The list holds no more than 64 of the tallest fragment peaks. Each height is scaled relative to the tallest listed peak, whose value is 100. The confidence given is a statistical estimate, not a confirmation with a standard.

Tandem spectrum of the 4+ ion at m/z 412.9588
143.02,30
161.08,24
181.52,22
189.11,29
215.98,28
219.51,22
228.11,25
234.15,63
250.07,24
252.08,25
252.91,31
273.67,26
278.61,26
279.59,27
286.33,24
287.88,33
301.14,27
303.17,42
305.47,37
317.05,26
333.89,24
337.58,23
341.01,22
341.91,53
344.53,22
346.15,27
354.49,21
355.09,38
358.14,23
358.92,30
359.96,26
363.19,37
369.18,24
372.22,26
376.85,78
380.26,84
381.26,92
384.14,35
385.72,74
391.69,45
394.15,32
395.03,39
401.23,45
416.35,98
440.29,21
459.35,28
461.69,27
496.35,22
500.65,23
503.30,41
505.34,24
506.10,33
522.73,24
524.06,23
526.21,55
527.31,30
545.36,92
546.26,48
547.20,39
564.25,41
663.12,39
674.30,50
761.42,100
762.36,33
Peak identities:
* 303.17 = y2 +RK
* 416.35 = y3 +I
* 545.36 = y4 +E
* 674.30 = y5 +E
* 761.42 = y6 +S
* 228.11 = b2 +VK
* 394.15 = b7^2
* 762.36 = y6 iso1
Candidates:
#1 VKDNENSTSEEIRK (prob. 99%)
Modified residues: none
Calculated mass: 1647.8064 Da
Error: -0.2 ppm
Share of listed intensity explained: 20%
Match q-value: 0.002
Source protein: Chaperone protein DnaK (dnaK, D6GR87)
Observed mass: 1647.806 Da
Residues whose order the peaks leave open: V1-K2, D3-S7, R13-K14

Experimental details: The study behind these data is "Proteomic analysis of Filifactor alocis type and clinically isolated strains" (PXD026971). Sample species: Filifactor alocis. Experimental condition: material: cells; medium: fastidious anaerobe agar; time: 3 days; extract: tryptic digest (PreOmics iST). The protein sample was treated with trypsin for digestion. Which instrument and fragmentation? Orbitrap Fusion and HCD. Fragment tolerance: 0.5 m/z.